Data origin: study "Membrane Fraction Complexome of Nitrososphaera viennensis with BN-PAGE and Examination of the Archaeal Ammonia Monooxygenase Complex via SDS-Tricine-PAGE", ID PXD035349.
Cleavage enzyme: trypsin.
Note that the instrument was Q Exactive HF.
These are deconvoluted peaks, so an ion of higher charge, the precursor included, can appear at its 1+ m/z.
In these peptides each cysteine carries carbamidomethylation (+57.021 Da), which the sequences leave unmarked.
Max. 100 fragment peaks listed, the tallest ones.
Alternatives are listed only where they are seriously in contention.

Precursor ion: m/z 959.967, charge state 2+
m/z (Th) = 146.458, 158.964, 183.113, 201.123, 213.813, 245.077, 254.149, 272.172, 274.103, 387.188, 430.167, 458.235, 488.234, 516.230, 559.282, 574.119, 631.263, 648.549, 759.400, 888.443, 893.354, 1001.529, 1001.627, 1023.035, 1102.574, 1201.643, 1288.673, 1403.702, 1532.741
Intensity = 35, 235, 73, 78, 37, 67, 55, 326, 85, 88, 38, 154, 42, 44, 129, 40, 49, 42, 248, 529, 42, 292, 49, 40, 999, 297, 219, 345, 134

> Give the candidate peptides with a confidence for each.
LSADEN(deam)SVTIESLTGEPR, probability 0.99

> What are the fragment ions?
b2-H2O 183.113, b2 201.123, int. DE 245.077, b3-H2O 254.149, y2 272.172, int. SAD 274.103, b4 387.188, y4 458.235, a5 488.234, b5 516.230, y5 559.282, b6 631.263, y7 759.400, y8 888.443, y9 1001.529, y10 1102.574, y11 1201.643, y12 1288.673, y13 1403.702, y14 1532.741

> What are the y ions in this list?
y2, y4, y5, y7, y8, y9, y10, y11, y12, y13 and y14.

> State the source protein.
Heat shock protein Hsp20 (hsp20-4, A0A060HNB5), residues 132 to 149.